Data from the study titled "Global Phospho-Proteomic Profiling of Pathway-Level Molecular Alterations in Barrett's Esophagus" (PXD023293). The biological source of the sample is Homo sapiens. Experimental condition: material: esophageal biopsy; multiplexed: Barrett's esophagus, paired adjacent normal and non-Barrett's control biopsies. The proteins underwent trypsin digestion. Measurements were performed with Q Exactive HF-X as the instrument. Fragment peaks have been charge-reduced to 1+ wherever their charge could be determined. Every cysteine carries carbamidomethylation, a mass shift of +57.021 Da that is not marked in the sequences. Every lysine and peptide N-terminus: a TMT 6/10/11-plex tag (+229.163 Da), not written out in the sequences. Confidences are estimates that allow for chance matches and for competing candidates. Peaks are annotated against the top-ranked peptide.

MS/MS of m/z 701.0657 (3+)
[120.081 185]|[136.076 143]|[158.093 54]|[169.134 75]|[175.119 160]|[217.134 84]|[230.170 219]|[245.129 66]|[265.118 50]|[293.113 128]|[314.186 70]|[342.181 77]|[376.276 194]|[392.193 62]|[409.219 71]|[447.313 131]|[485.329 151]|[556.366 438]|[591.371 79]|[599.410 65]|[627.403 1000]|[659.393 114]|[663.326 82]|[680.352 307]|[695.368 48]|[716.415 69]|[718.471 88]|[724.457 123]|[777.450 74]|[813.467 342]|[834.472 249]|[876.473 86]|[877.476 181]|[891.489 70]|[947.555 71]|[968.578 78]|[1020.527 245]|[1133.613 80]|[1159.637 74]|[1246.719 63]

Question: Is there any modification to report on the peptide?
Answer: No, there is none to report.

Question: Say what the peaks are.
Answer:
y1	175.119
y6	680.352
y8	876.473
y10	1020.527
y11	1133.613
b3	485.329
b4	556.366
b5	627.403
b6	724.457
b8	968.578
y1-NH3	158.093
y6-NH3	663.326
a5	599.410
int. PF-CO	217.134
int. PF	245.129
int. PPF	342.181
imm(F)	120.081
whole tag	230.170

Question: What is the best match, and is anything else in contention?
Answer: {"VGVAAPPFLGSPVPFGGFR": "99%"}

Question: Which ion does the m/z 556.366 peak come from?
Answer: That's b4 at m/z 556.366, in other words the first 4 residues (VGVA), charge 1+.

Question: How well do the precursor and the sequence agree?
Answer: With a calculated m/z of 701.0647, the error comes to +1.4 ppm.